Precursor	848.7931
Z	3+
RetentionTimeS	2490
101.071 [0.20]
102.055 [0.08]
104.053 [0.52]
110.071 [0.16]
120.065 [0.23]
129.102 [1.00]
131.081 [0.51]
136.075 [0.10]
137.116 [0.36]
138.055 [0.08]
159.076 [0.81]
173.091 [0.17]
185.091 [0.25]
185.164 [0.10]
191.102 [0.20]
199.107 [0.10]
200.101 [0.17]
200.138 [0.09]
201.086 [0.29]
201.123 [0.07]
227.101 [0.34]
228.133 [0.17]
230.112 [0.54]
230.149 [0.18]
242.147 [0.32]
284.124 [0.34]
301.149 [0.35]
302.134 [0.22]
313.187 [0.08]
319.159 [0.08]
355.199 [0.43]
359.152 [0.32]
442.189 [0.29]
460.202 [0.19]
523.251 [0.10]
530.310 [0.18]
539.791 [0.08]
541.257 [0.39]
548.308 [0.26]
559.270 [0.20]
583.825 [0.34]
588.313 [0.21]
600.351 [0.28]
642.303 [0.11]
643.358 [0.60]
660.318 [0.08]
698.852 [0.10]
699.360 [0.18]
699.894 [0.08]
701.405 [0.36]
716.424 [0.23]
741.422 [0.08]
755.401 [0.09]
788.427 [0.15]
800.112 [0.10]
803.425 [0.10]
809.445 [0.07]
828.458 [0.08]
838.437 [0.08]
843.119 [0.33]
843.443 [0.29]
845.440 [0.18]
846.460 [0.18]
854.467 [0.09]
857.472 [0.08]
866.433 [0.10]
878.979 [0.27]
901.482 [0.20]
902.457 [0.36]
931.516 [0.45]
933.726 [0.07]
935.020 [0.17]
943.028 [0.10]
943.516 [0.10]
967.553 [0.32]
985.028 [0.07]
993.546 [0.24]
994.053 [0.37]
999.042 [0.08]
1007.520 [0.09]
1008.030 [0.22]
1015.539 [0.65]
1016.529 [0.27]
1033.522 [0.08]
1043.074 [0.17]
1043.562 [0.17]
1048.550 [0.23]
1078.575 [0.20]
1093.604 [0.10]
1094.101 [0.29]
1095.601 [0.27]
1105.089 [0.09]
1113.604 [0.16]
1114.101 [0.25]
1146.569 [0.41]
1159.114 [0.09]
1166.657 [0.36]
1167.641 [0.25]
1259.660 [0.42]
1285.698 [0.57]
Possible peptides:
1) SAAETVTKGGIMLPEKSQGKVLQAT, confident, 99%
Share of listed intensity explained: 59%
Fragment assignments: 101.07 [Q immonium], 102.06 [y1-H2O], 104.05 [M immonium], 120.07 [y1], 131.08 [a2], 159.08 [b2], 173.09 [y2-H2O], 191.10 [y2], 199.11 [int(PE-CO)], 200.10 [int(QA)], 201.09 [int(AE)], 201.12 [int(TV)], 227.10 [int(PE)], 228.13 [int(GGI)], 230.11 [b3], 230.15 [int(TK)], 242.15 [int(LQ)], 301.15 [y3-H2O], 302.13 [y3-NH3], 313.19 [int(LQA)], 319.16 [y3], 359.15 [b4], 442.19 [b5-H2O], 460.20 [b5], 530.31 [y10 2+], 541.26 [b6-H2O], 559.27 [b6], 642.30 [b7-H2O], 643.36 [y12 2+], 660.32 [b7], 699.89 [y13 2+], 716.42 [y7], 843.12 [p-NH3 3+], 845.44 [b9], 878.98 [y17 2+], 902.46 [b10], 931.52 [y9], 943.03 [y18 2+], 985.03 [y19-NH3 2+], 993.55 [y19 2+], 994.05 [y19 2+ iso1], 1007.52 [b20 2+], 1015.54 [b11], 1043.07 [y20 2+], 1048.55 [b21-NH3 2+], 1093.60 [y21 2+], 1105.09 [b22-NH3 2+], 1113.60 [b22 2+], 1114.10 [b22 2+ iso1], 1146.57 [b12], 1259.66 [b13], 1285.70 [y12]

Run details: The biological material was derived from Homo sapiens. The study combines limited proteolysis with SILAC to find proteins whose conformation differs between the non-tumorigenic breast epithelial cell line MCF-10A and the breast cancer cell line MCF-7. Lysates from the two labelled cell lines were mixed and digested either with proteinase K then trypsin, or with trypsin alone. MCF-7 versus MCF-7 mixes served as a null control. Sample details: material: cell lysate; method: SILAC, Q Exactive; silac pair: MCF-10A vs MCF-7. Dissociation method: HCD.